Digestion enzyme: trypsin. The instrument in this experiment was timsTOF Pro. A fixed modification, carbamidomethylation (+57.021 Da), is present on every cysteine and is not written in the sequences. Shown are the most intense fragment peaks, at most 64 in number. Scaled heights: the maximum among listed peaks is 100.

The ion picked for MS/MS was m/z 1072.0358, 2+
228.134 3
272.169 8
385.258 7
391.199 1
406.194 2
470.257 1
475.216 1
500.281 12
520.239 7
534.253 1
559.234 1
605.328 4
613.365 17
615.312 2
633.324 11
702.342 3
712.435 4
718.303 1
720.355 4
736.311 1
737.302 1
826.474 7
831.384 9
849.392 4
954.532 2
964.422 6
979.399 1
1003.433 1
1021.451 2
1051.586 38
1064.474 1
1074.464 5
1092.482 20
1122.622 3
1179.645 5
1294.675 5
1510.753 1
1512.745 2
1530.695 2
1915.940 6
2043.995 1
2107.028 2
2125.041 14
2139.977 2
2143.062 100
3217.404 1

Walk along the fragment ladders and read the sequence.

Since the precursor at m/z 1072.0358 has charge 2+, its neutral mass is 2142.057 Da.

y-ion ladder, read starting at the C-terminus, from H2O plus a proton (19.018):
y2 272.169: +253.151 = possibly P + R (order not shown)
y3 385.258: +113.089 = L/I
y4 500.281: +115.023 = D
y5 613.365: +113.084 = L/I
y6 712.435: +99.070 = V
y7 826.474: +114.039 = N
y8 954.532: +128.058 = Q
y9 1051.586: +97.054 = P
y10 1122.622: +71.036 = A
y11 1179.645: +57.023 = G
y12 1294.675: +115.030 = D
y14 1510.753: +216.078 = possibly D + T, or E + S (order not shown)
y? 1915.940: +405.187 = an unread stretch
y? 2043.995: +128.055 = Q
What is left from the last y ion to MH+: 99.07 = V

The b ions, taken from the N-terminus, build up from a proton (1.007):
b2 228.134: +227.127 = possibly A + R, or L/I + N, or Q + V (order not shown)
b3 391.199: +163.065 = Y
b4 520.239: +129.040 = E
b5 633.324: +113.085 = L/I
b6 720.355: +87.031 = S
b7 849.392: +129.037 = E
b8 964.422: +115.030 = D
b9 1021.451: +57.029 = G
b10 1092.482: +71.031 = A
b? 1530.695: +438.213 = an unread stretch

Sequence with mass gaps: VQYELSEDGAPQNVLDL[253.151 Da]. I and L are not distinguished.

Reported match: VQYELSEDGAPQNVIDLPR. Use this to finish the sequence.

253.151 Da is PR, whose residues add up to 253.154.
The whole peptide comes to 2142.059 Da, against 2142.057 measured.

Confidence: 0.99
What each peak is:
| m/z | ion |
|---|---|
| 228.13 | b2 |
| 272.17 | y2 |
| 385.26 | y3 |
| 391.20 | b3 |
| 406.19 | int YEL |
| 500.28 | y4 |
| 520.24 | b4 |
| 534.25 | int QYEL |
| 605.33 | a5 |
| 613.37 | y5 |
| 615.31 | b5-H2O |
| 633.32 | b5 |
| 702.34 | b6-H2O |
| 712.44 | y6 |
| 720.36 | b6 |
| 826.47 | y7 |
| 831.38 | b7-H2O |
| 849.39 | b7 |
| 954.53 | y8 |
| 964.42 | b8 |
| 1003.43 | b9-H2O |
| 1021.45 | b9 |
| 1051.59 | y9 |
| 1074.46 | b10-H2O |
| 1092.48 | b10 |
| 1122.62 | y10 |
| 1179.65 | y11 |
| 1294.68 | y12 |
| 1510.75 | y14 |
| 1530.70 | b14 |
| 1915.94 | y17 |
| 2044.00 | y18 |
| 2143.06 | prec |